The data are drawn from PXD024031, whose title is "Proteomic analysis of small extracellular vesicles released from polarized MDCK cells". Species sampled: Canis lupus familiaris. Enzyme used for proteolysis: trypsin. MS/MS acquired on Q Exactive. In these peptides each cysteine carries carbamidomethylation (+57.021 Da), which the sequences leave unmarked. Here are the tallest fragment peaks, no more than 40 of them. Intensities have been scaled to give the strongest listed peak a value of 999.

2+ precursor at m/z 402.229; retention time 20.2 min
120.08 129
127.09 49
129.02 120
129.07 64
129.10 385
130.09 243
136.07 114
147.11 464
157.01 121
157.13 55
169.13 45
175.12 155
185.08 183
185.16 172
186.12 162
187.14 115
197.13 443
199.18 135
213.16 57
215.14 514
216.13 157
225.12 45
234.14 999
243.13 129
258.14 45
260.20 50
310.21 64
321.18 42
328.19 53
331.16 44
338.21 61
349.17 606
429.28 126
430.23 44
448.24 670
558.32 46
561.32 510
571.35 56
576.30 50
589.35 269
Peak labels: 147.11 y1, 234.14 y2, 349.17 y3, 448.24 y4, 561.32 y5, 243.13 b2, 129.10 y1-H2O, 130.09 y1-NH3, 216.13 y2-H2O, 331.16 y3-H2O, 430.23 y4-H2O, 225.12 b2-H2O, 338.21 b3-H2O, 215.14 a2, 185.16 int(IV-CO), 213.16 int(IV), 328.19 int(IVD)
What it could be:
- ELIVDSK [confident, 99%]
PTMs: none
Chemical formula: C35H62N8O13
Theoretical neutral mass: 802.4436 Da
Share of listed intensity explained: 66%
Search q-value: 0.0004
Precursor neutral mass: 802.443 Da